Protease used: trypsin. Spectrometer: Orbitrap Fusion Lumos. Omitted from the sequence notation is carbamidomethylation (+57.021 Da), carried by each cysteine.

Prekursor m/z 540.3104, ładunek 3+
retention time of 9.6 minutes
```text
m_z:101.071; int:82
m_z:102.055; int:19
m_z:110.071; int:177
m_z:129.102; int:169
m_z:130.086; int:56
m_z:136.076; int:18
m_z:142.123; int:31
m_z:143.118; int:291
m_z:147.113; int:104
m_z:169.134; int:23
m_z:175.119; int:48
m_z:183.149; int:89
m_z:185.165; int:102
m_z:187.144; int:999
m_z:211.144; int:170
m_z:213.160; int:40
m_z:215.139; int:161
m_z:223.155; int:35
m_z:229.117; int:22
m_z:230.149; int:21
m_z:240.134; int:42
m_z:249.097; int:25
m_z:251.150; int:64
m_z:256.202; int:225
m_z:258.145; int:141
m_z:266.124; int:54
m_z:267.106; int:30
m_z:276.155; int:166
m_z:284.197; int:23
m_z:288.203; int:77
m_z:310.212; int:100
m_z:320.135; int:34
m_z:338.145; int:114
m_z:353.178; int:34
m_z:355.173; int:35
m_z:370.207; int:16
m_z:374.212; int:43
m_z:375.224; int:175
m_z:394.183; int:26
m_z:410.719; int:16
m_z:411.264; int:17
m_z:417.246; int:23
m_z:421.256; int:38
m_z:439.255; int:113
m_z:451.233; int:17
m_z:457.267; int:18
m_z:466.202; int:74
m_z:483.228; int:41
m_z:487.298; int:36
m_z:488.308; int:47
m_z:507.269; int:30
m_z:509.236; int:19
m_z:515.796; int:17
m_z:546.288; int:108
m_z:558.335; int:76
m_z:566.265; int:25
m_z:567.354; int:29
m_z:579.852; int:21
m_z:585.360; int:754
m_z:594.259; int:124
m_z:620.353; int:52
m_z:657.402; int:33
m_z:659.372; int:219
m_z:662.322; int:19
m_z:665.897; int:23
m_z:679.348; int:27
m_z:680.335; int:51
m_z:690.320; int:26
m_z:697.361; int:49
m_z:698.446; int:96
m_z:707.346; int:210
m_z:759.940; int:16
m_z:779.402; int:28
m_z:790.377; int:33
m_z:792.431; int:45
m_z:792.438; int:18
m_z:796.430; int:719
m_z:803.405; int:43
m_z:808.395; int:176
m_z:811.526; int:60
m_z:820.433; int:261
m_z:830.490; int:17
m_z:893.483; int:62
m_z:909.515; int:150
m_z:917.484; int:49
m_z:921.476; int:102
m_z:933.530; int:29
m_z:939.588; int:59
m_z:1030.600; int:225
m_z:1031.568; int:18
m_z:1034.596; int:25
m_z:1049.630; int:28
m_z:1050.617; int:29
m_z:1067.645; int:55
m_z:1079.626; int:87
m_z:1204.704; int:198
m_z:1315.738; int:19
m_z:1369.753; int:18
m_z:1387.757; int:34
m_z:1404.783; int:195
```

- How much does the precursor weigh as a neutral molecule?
  1617.909 Da, where the mass equals 3 times (m/z − 1.00728).

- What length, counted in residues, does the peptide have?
  14 residues.

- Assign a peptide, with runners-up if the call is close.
  TLAEHQQLIPLVEK, 99%

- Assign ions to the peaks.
  101.071 imm(Q), 102.055 imm(E), 110.071 imm(H), 129.102 y1-H2O, 130.086 y1-NH3, 147.113 y1, 183.149 internal IP-CO, 185.165 internal LV-CO, 187.144 a2, 211.144 internal IP, 213.160 internal LV, 215.139 b2, 229.117 internal VE, 258.145 y2-H2O, 266.124 internal HQ, 276.155 y2, 310.212 internal PLV, 320.135 internal AEH-H2O, 338.145 internal AEH, 370.207 internal QQL, 375.224 y3, 394.183 internal HQQ, 439.255 internal PLVE, 451.233 internal LAEH, 466.202 internal AEHQ, 488.308 y4, 507.269 internal HQQL, 567.354 y5-H2O, 585.360 y5, 662.322 b6-H2O, 680.335 b6, 698.446 y6, 790.377 b7-H2O, 808.395 b7, 811.526 y7, 893.483 a8, 921.476 b8, 939.588 y8, 1049.630 y9-H2O, 1050.617 y9-NH3, 1067.645 y9, 1204.704 y10, 1315.738 y11-H2O, 1387.757 y12-NH3, 1404.783 y12

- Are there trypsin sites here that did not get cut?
  Missed sites: 0.

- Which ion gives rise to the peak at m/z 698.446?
  The identity of the m/z 698.446 peak is y6: the last 6 residues (IPLVEK), charge 1+.

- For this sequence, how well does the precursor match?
  The theoretical value, m/z 540.3103, yields a relative error of +0.2 ppm.